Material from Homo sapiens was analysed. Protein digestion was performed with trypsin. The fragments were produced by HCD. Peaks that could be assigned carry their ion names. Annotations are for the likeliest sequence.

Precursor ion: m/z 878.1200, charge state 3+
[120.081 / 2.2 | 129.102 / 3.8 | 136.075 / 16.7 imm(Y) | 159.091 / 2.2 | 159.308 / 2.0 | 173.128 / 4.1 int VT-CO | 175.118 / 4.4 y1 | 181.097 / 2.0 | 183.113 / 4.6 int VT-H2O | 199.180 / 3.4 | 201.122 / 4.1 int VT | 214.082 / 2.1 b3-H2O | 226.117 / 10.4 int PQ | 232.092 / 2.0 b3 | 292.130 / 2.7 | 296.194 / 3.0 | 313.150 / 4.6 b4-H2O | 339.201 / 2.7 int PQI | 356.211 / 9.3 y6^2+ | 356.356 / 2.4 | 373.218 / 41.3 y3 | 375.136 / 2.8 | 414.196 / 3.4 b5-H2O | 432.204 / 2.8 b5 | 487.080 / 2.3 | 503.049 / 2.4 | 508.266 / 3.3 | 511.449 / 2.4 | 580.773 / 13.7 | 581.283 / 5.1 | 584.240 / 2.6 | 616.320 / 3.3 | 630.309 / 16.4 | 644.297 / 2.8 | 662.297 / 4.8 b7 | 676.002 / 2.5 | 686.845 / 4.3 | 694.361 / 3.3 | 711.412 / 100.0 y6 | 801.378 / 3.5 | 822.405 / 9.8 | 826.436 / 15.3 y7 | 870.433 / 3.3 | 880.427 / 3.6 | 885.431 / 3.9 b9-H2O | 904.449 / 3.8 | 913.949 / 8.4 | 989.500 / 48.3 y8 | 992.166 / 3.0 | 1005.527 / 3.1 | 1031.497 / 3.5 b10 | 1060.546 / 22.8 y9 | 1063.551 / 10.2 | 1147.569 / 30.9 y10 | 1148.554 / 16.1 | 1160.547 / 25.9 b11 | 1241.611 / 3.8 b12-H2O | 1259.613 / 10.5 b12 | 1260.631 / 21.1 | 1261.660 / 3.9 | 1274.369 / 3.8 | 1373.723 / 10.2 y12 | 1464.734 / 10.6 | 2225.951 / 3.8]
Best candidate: SGSVTTEQLQEVLLSAYDPQIPTR
ID confidence: confident, 99%
Modifications: none
Elemental formula: C114H186N30O41
Explained intensity: 66%
Backbone bonds with an ion: 13 of 23
Protein's organism: Homo sapiens
Residues the ladder does not order: S1-S3, V4-T5, T6-E7, Q8-Q10, P19-I21, P22-T23